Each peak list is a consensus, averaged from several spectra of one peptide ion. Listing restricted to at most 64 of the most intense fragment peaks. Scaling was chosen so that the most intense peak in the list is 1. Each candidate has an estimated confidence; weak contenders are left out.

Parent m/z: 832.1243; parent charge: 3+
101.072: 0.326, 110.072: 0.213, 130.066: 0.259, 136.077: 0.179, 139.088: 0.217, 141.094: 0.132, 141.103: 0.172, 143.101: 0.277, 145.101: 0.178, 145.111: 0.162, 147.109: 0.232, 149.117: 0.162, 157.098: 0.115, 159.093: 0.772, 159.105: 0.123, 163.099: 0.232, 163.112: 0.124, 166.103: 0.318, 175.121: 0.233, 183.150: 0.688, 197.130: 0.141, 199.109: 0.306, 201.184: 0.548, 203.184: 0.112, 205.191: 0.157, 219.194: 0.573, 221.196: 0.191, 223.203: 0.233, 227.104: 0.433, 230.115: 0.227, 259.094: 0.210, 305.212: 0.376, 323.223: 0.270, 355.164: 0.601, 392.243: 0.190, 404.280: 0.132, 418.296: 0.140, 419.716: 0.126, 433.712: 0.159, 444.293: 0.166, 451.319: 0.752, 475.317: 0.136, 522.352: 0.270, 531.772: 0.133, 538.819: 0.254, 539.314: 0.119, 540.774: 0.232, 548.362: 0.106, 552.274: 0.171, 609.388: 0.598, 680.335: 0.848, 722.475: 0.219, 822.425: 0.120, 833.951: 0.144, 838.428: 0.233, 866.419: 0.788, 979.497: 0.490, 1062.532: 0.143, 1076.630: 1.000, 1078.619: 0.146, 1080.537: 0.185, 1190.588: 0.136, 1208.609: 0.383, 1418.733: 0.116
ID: [iTRAQ8plex]-SC[Carbamidomethyl]QWITQPIPEQLSAK[iTRAQ8plex]
Est. probability: 99%
PTMs: an iTRAQ 8-plex tag on the N-terminus, carbamidomethylation on C2 and an iTRAQ 8-plex tag on K16
Chemical formula: C97[13C]14H180N28[15N]2O32S
Calculated monoisotopic mass: 2493.3511 Da
Bonds covered: 12 of 15
Residues the ladder does not order: P8-I9, P10-Q12
Matched peaks:
101.072: 0.326 = immonium Q, 110.072: 0.213 = ?, 130.066: 0.259 = ?, 136.077: 0.179 = ?, 139.088: 0.217 = ?, 141.094: 0.132 = ?, 141.103: 0.172 = ?, 143.101: 0.277 = ?, 145.101: 0.178 = ?, 145.111: 0.162 = ?, 147.109: 0.232 = ?, 149.117: 0.162 = ?, 157.098: 0.115 = ?, 159.093: 0.772 = immonium W, 159.105: 0.123 = ?, 163.099: 0.232 = ?, 163.112: 0.124 = ?, 166.103: 0.318 = ?, 175.121: 0.233 = ?, 183.150: 0.688 = ?, 197.130: 0.141 = ?, 199.109: 0.306 = PE-CO internal, 201.184: 0.548 = ?, 203.184: 0.112 = ?, 205.191: 0.157 = ?, 219.194: 0.573 = ?, 221.196: 0.191 = ?, 223.203: 0.233 = ?, 227.104: 0.433 = PE internal, 230.115: 0.227 = TQ internal, 259.094: 0.210 = ?, 305.212: 0.376 = whole tag, 323.223: 0.270 = ?, 355.164: 0.601 = PEQ internal, 392.243: 0.190 = b1, 404.280: 0.132 = ?, 418.296: 0.140 = ?, 419.716: 0.126 = ?, 433.712: 0.159 = ?, 444.293: 0.166 = ?, 451.319: 0.752 = y1, 475.317: 0.136 = ?, 522.352: 0.270 = y2, 531.772: 0.133 = ?, 538.819: 0.254 = y7++, 539.314: 0.119 = y7++ isotope, 540.774: 0.232 = ?, 548.362: 0.106 = ?, 552.274: 0.171 = b2, 609.388: 0.598 = y3, 680.335: 0.848 = b3, 722.475: 0.219 = y4, 822.425: 0.120 = ?, 833.951: 0.144 = ?, 838.428: 0.233 = a4, 866.419: 0.788 = b4, 979.497: 0.490 = b5, 1062.532: 0.143 = b6-H2O, 1076.630: 1.000 = y7, 1078.619: 0.146 = ?, 1080.537: 0.185 = b6, 1190.588: 0.136 = b7-H2O, 1208.609: 0.383 = b7, 1418.733: 0.116 = b9

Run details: The sample analysed here came from Escherichia coli. The technique used to fragment the peptides was HCD.